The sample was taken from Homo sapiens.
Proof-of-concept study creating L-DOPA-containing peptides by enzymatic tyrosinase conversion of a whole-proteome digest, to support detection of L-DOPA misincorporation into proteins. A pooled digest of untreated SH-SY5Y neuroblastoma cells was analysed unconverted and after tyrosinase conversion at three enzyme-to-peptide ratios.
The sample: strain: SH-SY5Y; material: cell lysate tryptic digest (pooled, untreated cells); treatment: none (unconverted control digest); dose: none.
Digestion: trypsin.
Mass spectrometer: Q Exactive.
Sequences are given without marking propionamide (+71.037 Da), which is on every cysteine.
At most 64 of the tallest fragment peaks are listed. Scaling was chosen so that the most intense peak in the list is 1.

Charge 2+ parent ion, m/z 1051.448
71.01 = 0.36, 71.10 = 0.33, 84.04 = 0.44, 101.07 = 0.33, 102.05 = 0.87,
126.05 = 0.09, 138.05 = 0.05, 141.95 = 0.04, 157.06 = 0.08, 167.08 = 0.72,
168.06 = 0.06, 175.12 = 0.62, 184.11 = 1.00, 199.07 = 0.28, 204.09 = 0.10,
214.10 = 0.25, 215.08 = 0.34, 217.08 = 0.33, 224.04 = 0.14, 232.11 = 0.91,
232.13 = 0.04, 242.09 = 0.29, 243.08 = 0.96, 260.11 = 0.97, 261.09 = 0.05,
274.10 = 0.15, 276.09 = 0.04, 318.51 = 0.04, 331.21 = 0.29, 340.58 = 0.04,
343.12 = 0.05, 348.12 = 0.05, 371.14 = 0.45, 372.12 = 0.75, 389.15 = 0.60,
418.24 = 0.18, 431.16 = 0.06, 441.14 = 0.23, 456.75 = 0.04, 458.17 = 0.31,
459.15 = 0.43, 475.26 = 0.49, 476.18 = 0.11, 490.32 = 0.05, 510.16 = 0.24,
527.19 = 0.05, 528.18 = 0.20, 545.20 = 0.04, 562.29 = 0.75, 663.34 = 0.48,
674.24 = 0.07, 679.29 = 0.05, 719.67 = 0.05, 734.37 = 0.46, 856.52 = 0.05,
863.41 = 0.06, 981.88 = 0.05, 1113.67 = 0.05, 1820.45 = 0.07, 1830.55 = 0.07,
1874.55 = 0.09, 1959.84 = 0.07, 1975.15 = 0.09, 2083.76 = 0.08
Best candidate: QMESSEGSSNTTEATSGSGVR
Assignment confidence: 0.99
PTMs: none
Elemental formula: C79H132N26O39S
Monoisotopic mass: 2100.8866 Da
Bonds covered: 11 of 20
From protein: Retrotransposon-like protein 1 (RTL1, A6NKG5)
Protein positions: 22-42
Taxon: Homo sapiens
Observed mass: 2100.881 Da
Order not shown by the fragments: Q1-M2, S5-T12, G19-V20
Assignments:
immonium E-H2O: 84.04
a1: 101.07
immonium E: 102.05
y1: 175.12
int(ES-H2O): 199.07
int(ES): 217.08
a2: 232.11
b2-H2O: 242.09
b2-NH3: 243.08
b2: 260.11
int(ME): 261.09
int(SEG): 274.10
y3: 331.21
int(MES): 348.12
b3-H2O: 371.14
b3-NH3: 372.12
b3: 389.15
y4: 418.24
b4-H2O: 458.17
b4-NH3: 459.15
y5: 475.26
b4: 476.18
b5-H2O: 545.20
y6: 562.29
y7: 663.34
b6-H2O: 674.24
y8: 734.37
y9: 863.41